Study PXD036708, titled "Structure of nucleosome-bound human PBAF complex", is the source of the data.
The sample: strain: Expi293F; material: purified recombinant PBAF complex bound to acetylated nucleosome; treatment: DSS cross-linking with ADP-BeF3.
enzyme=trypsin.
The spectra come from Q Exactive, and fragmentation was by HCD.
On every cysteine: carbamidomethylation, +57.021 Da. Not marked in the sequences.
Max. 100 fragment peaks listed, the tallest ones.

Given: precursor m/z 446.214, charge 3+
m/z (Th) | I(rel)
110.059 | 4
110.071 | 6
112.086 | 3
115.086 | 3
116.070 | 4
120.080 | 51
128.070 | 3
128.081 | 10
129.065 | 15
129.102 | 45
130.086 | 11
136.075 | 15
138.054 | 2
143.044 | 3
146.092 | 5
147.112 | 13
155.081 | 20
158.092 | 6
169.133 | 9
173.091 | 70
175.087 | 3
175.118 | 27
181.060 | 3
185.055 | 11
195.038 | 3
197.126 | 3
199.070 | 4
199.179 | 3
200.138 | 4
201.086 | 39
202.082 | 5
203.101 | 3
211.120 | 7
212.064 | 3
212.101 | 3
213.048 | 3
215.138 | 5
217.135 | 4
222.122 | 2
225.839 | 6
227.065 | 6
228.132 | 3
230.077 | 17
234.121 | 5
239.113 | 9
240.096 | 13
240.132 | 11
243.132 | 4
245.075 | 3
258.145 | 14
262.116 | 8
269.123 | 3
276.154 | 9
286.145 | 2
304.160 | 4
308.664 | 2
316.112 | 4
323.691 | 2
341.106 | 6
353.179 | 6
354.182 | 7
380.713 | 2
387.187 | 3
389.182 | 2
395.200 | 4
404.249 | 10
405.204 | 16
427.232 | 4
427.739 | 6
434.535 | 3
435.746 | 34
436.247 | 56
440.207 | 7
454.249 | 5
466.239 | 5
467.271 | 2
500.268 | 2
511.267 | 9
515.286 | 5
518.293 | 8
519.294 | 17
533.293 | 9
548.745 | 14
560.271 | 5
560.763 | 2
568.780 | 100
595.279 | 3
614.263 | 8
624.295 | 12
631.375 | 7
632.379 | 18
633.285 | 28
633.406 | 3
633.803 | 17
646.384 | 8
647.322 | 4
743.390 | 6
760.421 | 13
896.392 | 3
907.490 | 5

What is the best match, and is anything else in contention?
AEDNFNLEKEK
Confidence in the match: very strong

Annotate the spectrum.
immonium F	120.08
y1-H2O	129.10
y1-NH3	130.09
y1	147.11
a2	173.09
b2	201.09
y2-H2O	258.15
y2	276.15
b3	316.11
y5++	323.69
y6++	380.71
int EKE	387.19
y3	404.25
precursor-H2O+++	440.21
y7++	454.25
int LEKE	500.27
y8++	511.27
y4-H2O	515.29
y4	533.29
y9-NH3++	560.27
y9++	568.78
y10-H2O++	624.30
y6-NH3	743.39
y6	760.42
y7	907.49

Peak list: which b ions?
b2 and b3.

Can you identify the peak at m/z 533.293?
It is y4 at m/z 533.293: the last 4 residues (EKEK), charge 1+.

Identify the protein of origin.
Protein polybromo-1 (PBRM1, Q86U86), residues 1121 to 1131.